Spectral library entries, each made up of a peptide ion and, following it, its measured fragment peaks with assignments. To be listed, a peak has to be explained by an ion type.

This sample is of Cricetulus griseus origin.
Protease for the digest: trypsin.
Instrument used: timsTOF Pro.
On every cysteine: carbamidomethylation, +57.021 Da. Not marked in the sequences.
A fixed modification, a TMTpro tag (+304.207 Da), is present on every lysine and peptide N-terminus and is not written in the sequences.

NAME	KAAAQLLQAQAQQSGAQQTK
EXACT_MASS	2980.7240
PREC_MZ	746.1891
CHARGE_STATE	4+
    101.072;11 "immonium Q"
    200.104;13 "internal AQ"
    369.261;3 "b1++"
    451.319;17 "y1+"
    552.366;27 "y2+"
    663.395;4 "y3-NH3+"
    680.425;25 "y3+"
    737.517;3 "b1+"
    791.460;11 "y4-NH3+"
    808.486;12 "y4+"
    879.520;8 "y5+"
    918.526;4 "y6-H2O+"
    936.540;9 "y6+"
    950.622;14 "b4+"
    1023.577;10 "y7+"
    1191.766;100 "b6+"
    1404.914;14 "a8+"
    1432.910;75 "b8+"
    1503.948;45 "b9+"
    1604.012;6 "a10+"
    1632.006;24 "b10+"
    1686.020;5 "b11-NH3+"
    1703.043;20 "b11+"
    1831.095;4 "b12+"
Estimated confidence: 99%